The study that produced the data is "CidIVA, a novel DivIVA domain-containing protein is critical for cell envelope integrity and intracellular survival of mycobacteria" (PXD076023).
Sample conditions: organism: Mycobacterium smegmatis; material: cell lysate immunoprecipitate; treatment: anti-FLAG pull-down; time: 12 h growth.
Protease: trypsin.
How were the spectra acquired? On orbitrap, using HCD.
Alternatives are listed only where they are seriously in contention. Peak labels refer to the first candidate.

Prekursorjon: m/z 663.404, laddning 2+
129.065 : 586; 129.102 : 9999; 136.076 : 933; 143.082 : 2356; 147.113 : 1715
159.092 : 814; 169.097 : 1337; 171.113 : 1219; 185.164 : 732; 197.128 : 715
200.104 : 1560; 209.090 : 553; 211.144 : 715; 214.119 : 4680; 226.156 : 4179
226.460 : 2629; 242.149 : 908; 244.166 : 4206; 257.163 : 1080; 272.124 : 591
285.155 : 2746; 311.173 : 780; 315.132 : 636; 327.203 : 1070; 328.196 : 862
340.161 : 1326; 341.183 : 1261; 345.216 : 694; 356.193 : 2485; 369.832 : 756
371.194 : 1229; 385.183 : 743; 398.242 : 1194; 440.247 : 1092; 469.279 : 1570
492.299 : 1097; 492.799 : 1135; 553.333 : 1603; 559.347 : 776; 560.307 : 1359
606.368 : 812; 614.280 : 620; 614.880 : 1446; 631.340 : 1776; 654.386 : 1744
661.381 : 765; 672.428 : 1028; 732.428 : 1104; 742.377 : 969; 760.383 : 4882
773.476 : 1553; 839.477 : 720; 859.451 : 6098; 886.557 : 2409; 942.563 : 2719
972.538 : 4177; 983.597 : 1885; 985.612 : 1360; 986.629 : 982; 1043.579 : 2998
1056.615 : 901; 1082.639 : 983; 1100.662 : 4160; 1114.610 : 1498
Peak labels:
m/z 147.113: y1 +K
m/z 244.166: y2 +P
m/z 345.216: y3 +T
m/z 559.347: y5 +TL
m/z 672.428: y6 +I
m/z 773.476: y7 +T
m/z 886.557: y8 +L
m/z 985.612: y9 +V
m/z 1100.662: y10 +D
m/z 614.880: y11++ +K
m/z 226.156: b2 +PK
m/z 341.183: b3 +D
m/z 440.247: b4 +V
m/z 553.333: b5 +L
m/z 654.386: b6 +T
m/z 1082.639: b10
m/z 129.102: y1-H2O
m/z 327.203: y3-H2O
m/z 606.368: y11-NH3++
Best hit: PKDVLTITLTPK
Confidence: 99%
Could also be: n/a
Formula: C61H108N14O18
Calculated monoisotopic mass: 1324.7966 Da
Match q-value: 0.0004
Precursor neutral mass: 1324.793 Da
Order not shown by the fragments: T8-L9